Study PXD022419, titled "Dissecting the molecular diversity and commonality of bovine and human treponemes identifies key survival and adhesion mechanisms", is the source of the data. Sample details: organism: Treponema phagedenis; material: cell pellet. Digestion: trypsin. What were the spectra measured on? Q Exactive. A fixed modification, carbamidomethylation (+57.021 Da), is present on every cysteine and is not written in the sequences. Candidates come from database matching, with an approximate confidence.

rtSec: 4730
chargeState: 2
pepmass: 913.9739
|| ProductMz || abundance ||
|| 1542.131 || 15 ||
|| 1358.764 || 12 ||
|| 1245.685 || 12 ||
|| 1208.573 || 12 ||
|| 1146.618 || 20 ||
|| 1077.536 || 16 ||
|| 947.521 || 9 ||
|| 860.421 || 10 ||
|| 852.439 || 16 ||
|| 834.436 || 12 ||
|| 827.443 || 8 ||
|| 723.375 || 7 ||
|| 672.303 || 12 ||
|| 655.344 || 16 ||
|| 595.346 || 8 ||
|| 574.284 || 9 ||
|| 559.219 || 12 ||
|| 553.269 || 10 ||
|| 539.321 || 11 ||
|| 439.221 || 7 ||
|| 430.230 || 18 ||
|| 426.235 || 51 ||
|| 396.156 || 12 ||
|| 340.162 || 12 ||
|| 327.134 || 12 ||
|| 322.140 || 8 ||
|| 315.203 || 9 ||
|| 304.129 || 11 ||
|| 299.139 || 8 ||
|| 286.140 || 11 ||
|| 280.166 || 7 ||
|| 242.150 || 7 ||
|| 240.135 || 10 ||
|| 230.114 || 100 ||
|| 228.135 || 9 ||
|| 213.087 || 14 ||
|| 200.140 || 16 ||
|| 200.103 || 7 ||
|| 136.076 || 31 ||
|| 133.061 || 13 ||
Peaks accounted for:
133.061 → y1
230.114 → y2
655.344 → y6
322.140 → b3
860.421 → b7
213.087 → y2-NH3
340.162 → y3-H2O
304.129 → b3-H2O
426.235 → QLPS internal
136.076 → Y immonium
Suggested sequence: ASYYYLVAQLPSLQPN
How sure: 85%
Could also be: none found
Modified residues: none
Formula: C86H127N19O25
Theoretical neutral mass: 1825.9251 Da
Matched intensity: 44%
Source protein: DUF2764 family protein (FUT82_04640, A0A0B7GUT4)
Neutral mass: 1825.933 Da